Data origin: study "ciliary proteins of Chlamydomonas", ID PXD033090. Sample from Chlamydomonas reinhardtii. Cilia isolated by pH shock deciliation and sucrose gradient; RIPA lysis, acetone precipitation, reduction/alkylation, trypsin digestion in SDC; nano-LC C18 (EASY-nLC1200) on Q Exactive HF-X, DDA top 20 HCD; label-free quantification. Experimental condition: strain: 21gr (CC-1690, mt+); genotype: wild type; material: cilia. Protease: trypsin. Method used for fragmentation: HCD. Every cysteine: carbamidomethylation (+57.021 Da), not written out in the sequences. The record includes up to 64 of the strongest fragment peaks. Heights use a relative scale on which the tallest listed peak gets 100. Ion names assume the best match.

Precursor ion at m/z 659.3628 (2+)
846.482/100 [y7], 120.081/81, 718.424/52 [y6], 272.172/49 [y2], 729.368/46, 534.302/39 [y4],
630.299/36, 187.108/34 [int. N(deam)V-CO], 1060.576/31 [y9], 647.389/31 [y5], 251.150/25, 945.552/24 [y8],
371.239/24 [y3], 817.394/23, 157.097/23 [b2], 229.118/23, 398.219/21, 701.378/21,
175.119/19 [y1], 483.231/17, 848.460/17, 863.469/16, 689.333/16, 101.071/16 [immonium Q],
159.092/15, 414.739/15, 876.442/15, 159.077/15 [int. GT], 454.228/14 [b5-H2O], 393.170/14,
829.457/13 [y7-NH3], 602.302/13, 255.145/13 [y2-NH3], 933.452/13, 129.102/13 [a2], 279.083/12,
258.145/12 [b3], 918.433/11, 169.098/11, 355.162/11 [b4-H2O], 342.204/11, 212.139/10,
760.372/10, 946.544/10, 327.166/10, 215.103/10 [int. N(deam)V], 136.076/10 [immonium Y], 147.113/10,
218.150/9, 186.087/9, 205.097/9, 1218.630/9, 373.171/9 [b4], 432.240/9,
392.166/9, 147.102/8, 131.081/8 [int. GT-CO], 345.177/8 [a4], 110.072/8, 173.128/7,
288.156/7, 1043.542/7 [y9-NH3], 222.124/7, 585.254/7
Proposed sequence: VGTN(deam)VQALYVPR
Confidence: 99%
PTMs: deamidation on N4; Molecular formula: C59H96N16O18; Theoretical neutral mass: 1316.7089 Da; Matched intensity: 48%; Observed mass: 1316.711 Da